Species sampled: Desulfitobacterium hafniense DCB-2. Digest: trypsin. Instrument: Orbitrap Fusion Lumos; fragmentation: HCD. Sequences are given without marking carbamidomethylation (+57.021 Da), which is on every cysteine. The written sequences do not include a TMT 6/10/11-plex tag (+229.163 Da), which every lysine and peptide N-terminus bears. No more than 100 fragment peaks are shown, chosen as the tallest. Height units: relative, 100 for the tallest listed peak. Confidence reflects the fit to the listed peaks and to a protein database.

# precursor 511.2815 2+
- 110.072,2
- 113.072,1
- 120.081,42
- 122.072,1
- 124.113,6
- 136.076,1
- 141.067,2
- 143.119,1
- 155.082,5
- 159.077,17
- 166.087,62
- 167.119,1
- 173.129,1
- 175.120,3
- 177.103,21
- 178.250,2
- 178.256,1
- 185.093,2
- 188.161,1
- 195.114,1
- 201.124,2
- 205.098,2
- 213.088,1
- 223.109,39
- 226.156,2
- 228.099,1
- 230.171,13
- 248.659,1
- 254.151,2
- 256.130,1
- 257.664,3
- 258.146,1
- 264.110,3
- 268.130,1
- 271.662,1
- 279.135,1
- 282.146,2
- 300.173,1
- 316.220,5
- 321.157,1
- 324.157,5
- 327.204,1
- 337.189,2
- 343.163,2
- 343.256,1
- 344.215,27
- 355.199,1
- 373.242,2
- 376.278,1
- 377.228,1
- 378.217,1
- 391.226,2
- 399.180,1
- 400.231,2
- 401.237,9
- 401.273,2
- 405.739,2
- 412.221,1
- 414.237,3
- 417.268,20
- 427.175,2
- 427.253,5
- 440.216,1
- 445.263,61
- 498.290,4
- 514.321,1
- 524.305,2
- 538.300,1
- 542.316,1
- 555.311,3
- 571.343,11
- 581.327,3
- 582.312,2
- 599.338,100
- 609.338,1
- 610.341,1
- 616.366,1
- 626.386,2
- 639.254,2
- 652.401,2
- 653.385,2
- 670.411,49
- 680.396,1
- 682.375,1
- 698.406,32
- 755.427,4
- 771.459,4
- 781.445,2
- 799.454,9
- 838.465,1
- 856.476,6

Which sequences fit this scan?
1. NTPGVTGF - 0.99

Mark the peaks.
| m/z | ion |
|---|---|
| 120.081 | F immonium |
| 141.067 | internal TG-H2O |
| 155.082 | internal PG |
| 159.077 | internal TG |
| 166.087 | y1 |
| 173.129 | internal VT-CO |
| 201.124 | internal VT |
| 205.098 | y2-H2O |
| 223.109 | y2 |
| 230.171 | cleaved tag |
| 254.151 | internal PGV |
| 256.130 | internal TPG |
| 258.146 | internal GVT |
| 316.220 | a1 |
| 324.157 | y3 |
| 344.215 | b1 |
| 355.199 | internal TPGV |
| 412.221 | internal PGVTG |
| 417.268 | a2 |
| 427.253 | b2-H2O |
| 445.263 | b2 |
| 514.321 | a3 |
| 524.305 | b3-H2O |
| 542.316 | b3 |
| 571.343 | a4 |
| 581.327 | b4-H2O |
| 582.312 | b4-NH3 |
| 599.338 | b4 |
| 670.411 | a5 |
| 680.396 | b5-H2O |
| 698.406 | b5 |
| 771.459 | a6 |
| 781.445 | b6-H2O |
| 799.454 | b6 |
| 838.465 | b7-H2O |
| 856.476 | b7 |

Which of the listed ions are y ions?
y1, y2 and y3.

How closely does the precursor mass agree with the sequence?
Taking 511.2794 as the calculated m/z, the error equals +4.1 ppm.

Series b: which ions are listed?
b1, b2, b3, b4, b5, b6 and b7.

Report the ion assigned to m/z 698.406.
m/z 698.406 is due to b5, that is, the first 5 residues (NTPGV), charge 1+.